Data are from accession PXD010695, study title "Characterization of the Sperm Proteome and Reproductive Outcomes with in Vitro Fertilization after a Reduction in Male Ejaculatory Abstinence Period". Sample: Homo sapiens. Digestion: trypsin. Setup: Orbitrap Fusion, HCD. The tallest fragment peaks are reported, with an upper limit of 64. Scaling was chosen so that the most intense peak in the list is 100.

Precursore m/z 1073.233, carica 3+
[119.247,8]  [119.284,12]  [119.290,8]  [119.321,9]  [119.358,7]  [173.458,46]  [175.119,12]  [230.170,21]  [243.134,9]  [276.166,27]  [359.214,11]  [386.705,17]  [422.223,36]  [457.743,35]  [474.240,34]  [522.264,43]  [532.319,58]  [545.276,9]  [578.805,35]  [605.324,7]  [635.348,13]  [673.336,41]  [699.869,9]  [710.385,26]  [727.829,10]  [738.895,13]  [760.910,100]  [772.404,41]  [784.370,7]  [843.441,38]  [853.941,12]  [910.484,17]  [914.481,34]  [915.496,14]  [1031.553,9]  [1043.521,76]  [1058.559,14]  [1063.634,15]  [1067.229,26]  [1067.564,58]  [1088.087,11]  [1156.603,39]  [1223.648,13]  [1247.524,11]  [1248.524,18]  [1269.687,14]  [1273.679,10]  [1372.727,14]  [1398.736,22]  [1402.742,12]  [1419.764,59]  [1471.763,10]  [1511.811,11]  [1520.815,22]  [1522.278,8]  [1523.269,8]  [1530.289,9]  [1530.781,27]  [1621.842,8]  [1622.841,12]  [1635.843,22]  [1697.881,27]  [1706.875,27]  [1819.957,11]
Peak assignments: 760.91 -> y(12)++; 1043.52 -> b(8); 1419.76 -> y(11); 532.32 -> y(7)++; 1067.56 -> precursor-NH3+++; 673.34 -> b(4); 772.40 -> b(5); 1156.60 -> b(9); 843.44 -> b(6); 914.48 -> b(7); 474.24 -> b(2); 1706.88 -> y(14); 276.17 -> y(2); 1697.88 -> b(14); 1067.23 -> precursor-H2O+++; 710.39 -> y(11)++; 1520.82 -> y(12); 1398.74 -> b(11); 1635.84 -> y(13); 230.17 -> tag ion; 910.48 -> y(15)++; 1063.63 -> y(7); 1372.73 -> y(24)++; 1269.69 -> b(10); 1223.65 -> y(21)++; 1402.74 -> y(11)-NH3; 853.94 -> y(14)++; 175.12 -> y(1); 1088.09 -> y(18)++; 359.21 -> b(1); 1819.96 -> y(15); 1511.81 -> b(12); 1471.76 -> b(24)++; 545.28 -> b(3); 1031.55 -> y(17)++; 243.13 -> int. EI; 1522.28 -> b(25)++; 605.32 -> y(5)
Likeliest peptide: [TMT6plex]-EDAQVAAEILEIADTPSGDK[TMT6plex]TSLETR
Match probability: 0.99
Other possibilities: n/a
Mods: a TMT 6/10/11-plex tag on the N-terminus and a TMT 6/10/11-plex tag on K20
Calculated monoisotopic mass: 3216.6767 Da
Share of listed intensity explained: 70%
Protein match: Annexin A6 (ANXA6, P08133)
Residues: 521-546
Neutral mass: 3216.677 Da
Order taken from the database: P16-D19, K20-T21, S22-E24